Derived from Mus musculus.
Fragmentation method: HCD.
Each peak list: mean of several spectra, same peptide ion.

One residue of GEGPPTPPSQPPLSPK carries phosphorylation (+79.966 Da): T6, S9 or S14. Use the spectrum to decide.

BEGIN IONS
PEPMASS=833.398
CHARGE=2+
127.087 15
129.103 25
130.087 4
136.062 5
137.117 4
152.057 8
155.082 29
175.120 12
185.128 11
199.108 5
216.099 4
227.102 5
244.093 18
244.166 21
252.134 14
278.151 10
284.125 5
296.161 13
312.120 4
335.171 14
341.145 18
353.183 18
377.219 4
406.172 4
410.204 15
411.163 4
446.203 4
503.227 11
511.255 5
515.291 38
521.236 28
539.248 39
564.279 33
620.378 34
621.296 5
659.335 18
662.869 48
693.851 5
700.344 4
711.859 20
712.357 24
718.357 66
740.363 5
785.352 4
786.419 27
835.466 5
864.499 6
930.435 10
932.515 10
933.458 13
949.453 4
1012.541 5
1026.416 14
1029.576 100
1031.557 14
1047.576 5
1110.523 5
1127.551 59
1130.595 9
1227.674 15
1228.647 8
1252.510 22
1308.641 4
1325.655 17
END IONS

The peptide is GEGPPTPPSQPPLS[Phospho]PK; the site is S14. The ion evidence from y3 at 411.163, y5 at 621.296 and y6 at 718.357 matches a modified S14 and not a modification on S9. The fragment evidence, b6 at 539.248, y6 at 718.357 and y10 at 1127.551, agrees with S14 but not with T6.

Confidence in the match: 99%
Assigned peaks:
1029.58,y10-H3PO4
718.36,y6
1127.55,y10
662.87,y13-H3PO4 2+
539.25,b6
515.29,y10-H3PO4 2+
620.38,y6-H3PO4
564.28,y10 2+
155.08,GP internal
521.24,b6-H2O
129.10,y1-H2O
712.36,y13 2+ 13C
244.17,y2
711.86,y13 2+
341.15,b4
244.09,b3
353.18,GPPT internal
1325.66,y12
410.20,PPSQ internal
1227.67,y12-H3PO4
127.09,GP-CO internal
252.13,GPP internal
296.16,PPT internal
933.46,y8
932.52,y9-H3PO4
278.15,PPT-H2O internal
930.44,b10-H2O
740.36,y14 2+
199.11,PT internal
511.26,a6
284.13,EGP internal
835.47,y8-H3PO4
621.30,y5
1110.52,y10-NH3
1308.64,y12-NH3
700.34,y6-H2O
411.16,y3
216.10,a3
130.09,y1-NH3